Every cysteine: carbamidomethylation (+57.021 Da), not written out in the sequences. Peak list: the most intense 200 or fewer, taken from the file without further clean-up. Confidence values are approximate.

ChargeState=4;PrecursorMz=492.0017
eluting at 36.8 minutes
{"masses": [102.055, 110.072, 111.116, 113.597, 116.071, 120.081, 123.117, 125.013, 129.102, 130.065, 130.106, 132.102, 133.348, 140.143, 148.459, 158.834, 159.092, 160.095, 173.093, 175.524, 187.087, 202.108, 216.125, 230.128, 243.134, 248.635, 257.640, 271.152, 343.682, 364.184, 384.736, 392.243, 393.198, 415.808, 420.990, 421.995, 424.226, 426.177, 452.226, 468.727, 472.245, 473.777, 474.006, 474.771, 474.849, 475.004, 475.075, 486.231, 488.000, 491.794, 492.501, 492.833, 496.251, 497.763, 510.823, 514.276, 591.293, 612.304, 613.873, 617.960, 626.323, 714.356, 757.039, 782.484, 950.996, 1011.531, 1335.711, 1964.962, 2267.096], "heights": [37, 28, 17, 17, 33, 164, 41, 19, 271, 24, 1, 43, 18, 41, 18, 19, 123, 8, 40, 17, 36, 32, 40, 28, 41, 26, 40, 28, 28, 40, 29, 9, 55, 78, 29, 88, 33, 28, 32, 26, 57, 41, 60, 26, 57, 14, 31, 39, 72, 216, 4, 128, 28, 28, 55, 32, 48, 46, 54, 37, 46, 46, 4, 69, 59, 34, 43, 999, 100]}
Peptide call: NRKDAEAWFNEKSKEL
Certainty: probable
Modified residues: none | Calculated monoisotopic mass: 1963.9752 Da | Matched intensity: 19% | Bond coverage: 7 of 15 | From protein: Keratin, type I cytoskeletal 10 (KRT10, P13645) | Position in protein: 332-347 | Species: Homo sapiens
Fragment matches: 120.081 is imm F | 159.092 is imm W | 393.198 is b7(2+) | 714.356 is b6 | 626.323 is y10(2+) | 132.102 is y1 | 243.134 is y2-H2O | 257.640 is b4(2+) | 486.231 is b8(2+) | 102.055 is imm E | 424.226 is y7(2+) | 514.276 is b4 | 497.763 is y8(2+) | 271.152 is b2 | 230.128 is y4-NH3(2+) | 248.635 is b4-H2O(2+) | 160.095 is imm W+i

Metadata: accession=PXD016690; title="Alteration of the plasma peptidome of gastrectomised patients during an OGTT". The sample comes from Homo sapiens. Recorded for this sample: material: blood plasma; extract: acetonitrile precipitation and HLB solid-phase extraction (peptides). Protease: none. Instrument of acquisition: Q Exactive.